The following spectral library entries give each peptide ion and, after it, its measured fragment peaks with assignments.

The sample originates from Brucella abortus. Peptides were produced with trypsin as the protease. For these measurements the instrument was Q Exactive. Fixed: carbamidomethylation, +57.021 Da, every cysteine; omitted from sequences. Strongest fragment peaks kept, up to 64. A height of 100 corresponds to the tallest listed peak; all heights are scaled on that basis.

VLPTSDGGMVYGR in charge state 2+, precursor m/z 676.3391
129.103	4	?
130.087	1	?
136.076	7	immonium Y
147.113	6	?
153.102	1	?
159.092	4	?
167.081	1	?
171.112	40	PT-CO internal
175.120	5	y1
181.098	10	PT-H2O internal
184.109	2	?
185.165	35	a2
195.062	7	?
199.108	30	PT internal
212.104	10	?
213.154	12	?
232.141	5	y2
250.119	5	?
255.146	1	?
268.130	11	PTS-H2O internal
286.142	4	PTS internal
291.109	2	?
292.093	6	?
309.119	4	?
318.178	2	?
360.226	2	?
395.204	12	y3
401.168	15	PTSD internal
433.206	5	?
444.194	1	?
494.275	10	y4
504.715	1	?
552.252	8	?
560.307	2	?
561.247	4	?
561.759	1	?
570.262	60	y11(2+)
618.797	1	?
625.313	5	y5
626.809	2	y12(2+)
658.788	2	?
682.335	8	y6
739.356	59	y7
745.322	2	?
815.376	2	?
854.386	30	y8
861.407	6	?
862.416	12	?
915.449	1	?
923.404	6	y9-H2O
941.417	100	y9
1006.460	2	?
1024.465	8	y10-H2O
1025.471	11	?
1042.465	74	y10
1052.450	13	?
1121.496	6	y11-H2O
1139.518	85	y11
Chance of being right: 0.99

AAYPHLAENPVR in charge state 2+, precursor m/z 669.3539
129.103	8	?
136.076	95	immonium Y
147.113	6	?
166.061	17	?
175.120	21	y1
207.125	14	PH-CO internal
212.457	13	?
225.043	4	?
235.119	68	PH internal
251.151	8	HL internal
261.124	4	YP internal
306.146	6	b3
348.204	5	PHL internal
359.030	18	?
360.026	5	?
361.029	27	?
371.244	5	y3
468.258	74	y8(2+)
473.249	22	?
485.285	17	y4
516.784	82	y9(2+)
540.259	6	b5
598.312	8	y10(2+)
614.326	15	y5
653.346	5	b6
660.331	5	?
685.362	85	y6
798.448	92	y7
935.504	43	y8
992.480	8	?
1032.563	100	y9
1063.557	5	?
1091.544	17	?
Chance of being right: 0.99

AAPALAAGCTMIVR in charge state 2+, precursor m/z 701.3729
120.081	4	?
141.103	12	?
159.114	11	?
169.097	29	?
173.129	9	?
175.119	9	y1
187.108	16	?
201.123	9	?
211.535	10	?
215.114	8	?
230.115	3	?
232.111	60	?
240.116	16	?
243.135	10	?
244.131	13	?
254.186	3	?
258.108	7	?
260.107	30	?
262.153	4	?
282.182	33	?
311.171	11	b4
325.224	3	?
329.220	2	?
330.167	4	?
341.145	4	?
353.221	8	?
371.192	3	?
372.226	3	?
375.234	15	?
396.262	3	a5
407.174	9	?
424.256	4	b5
429.238	3	?
474.304	3	?
497.735	4	?
545.341	2	?
548.288	7	?
573.291	3	y11-NH3(2+)
630.336	4	y12(2+)
646.393	4	?
660.369	7	?
743.443	100	?
779.380	3	?
800.461	4	?
826.377	8	?
836.409	25	y7
844.492	40	?
856.492	10	?
897.426	6	?
907.449	32	y8
913.512	15	?
954.538	6	?
955.528	14	?
972.551	40	?
978.487	37	y9
994.474	28	?
1044.549	9	?
1083.579	8	?
1091.569	20	y10
1101.596	26	?
1141.531	10	?
1162.617	8	y11
1214.658	7	?
1215.684	3	?
Chance of being right: 0.99

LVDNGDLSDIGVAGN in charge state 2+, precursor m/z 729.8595
120.082	4	?
125.967	3	?
129.103	6	?
133.061	53	y1
136.077	11	?
138.066	4	?
172.072	3	y2-H2O
173.056	29	y2-NH3
175.120	10	?
178.135	12	?
185.167	9	a2
190.082	38	y2
203.103	10	?
213.160	3	b2
214.156	4	?
223.157	81	?
228.135	4	GVA internal
231.098	14	?
244.095	5	y3-NH3
251.151	50	?
261.120	29	y3
262.142	4	?
272.173	12	?
304.176	19	?
322.189	11	?
324.103	5	?
373.174	4	GDLS internal
417.212	4	y5
460.290	3	?
597.254	4	b6-NH3
600.281	3	?
614.280	6	b6
712.322	3	?
727.354	3	?
745.420	11	?
768.347	5	?
858.507	27	?
867.419	17	?
894.380	4	?
929.416	19	b9
966.480	4	?
973.531	13	?
986.456	4	?
1012.461	3	?
1021.546	4	?
1081.506	12	?
1082.500	12	b11-NH3
1099.531	13	b11
1100.517	5	?
1136.603	23	?
1137.590	5	?
1207.637	100	?
1228.583	11	?
1320.718	21	?
Chance of being right: 0.99